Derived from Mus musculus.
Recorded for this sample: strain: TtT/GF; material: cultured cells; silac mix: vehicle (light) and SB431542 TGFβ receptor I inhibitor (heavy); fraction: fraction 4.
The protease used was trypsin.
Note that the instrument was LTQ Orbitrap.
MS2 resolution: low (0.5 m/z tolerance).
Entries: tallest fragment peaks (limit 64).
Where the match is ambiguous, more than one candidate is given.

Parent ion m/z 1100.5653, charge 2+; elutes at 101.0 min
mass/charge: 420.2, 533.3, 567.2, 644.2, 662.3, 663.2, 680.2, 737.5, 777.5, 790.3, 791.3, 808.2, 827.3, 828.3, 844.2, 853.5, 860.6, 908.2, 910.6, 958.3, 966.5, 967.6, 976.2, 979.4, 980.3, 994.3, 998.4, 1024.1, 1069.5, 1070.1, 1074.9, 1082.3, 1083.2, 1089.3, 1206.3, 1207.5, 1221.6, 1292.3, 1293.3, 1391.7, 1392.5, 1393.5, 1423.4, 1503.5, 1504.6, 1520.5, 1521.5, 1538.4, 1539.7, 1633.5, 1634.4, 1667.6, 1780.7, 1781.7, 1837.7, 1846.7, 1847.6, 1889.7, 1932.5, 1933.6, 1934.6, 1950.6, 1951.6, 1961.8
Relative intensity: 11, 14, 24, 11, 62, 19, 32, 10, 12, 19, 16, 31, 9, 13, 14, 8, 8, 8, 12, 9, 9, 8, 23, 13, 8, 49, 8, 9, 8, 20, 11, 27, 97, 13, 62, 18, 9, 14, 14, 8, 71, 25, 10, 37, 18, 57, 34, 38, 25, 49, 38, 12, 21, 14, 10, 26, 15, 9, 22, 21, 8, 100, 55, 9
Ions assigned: y4+ = 420.2; y5+ = 533.3; b5+ = 567.2; y6-H2O+ = 644.2; y6+ = 662.3; b6+ = 680.2; b7-H2O+ = 790.3; b7+ = 808.2; y8+ = 908.2; b8-H2O+ = 976.2; y9+ = 979.4; y9+ isotope = 980.3; b8+ = 994.3; b9-H2O+ = 1089.3; y11+ = 1206.3; y11+ isotope = 1207.5; b10+ = 1221.6; b11+ = 1292.3; b11+ isotope = 1293.3; y12+ = 1392.5; y12+ isotope = 1393.5; b12+ = 1423.4; y13+ = 1520.5; y13+ isotope = 1521.5; b13+ = 1538.4; y14+ = 1633.5; y14+ isotope = 1634.4; b14+ = 1667.6; b15+ = 1780.7; b15+ isotope = 1781.7; b16+ = 1837.7; y16+ = 1846.7; y16+ isotope = 1847.6; b17+ = 1950.6; b17+ isotope = 1951.6; y17+ = 1961.8
Matches:
1. HTDNVIQWLNAMDEIGLPK(+6) (99%)
Formula: C91[13C]6H152N26O30S | Theoretical neutral mass: 2199.1090 Da | Precursor mass error: +3.2 ppm | Cleavages seen: 14 of 18 | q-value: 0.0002 | Neutral mass: 2199.116 Da | Order taken from the database: H1-T2, N4-V5, L9-N10, P18-K19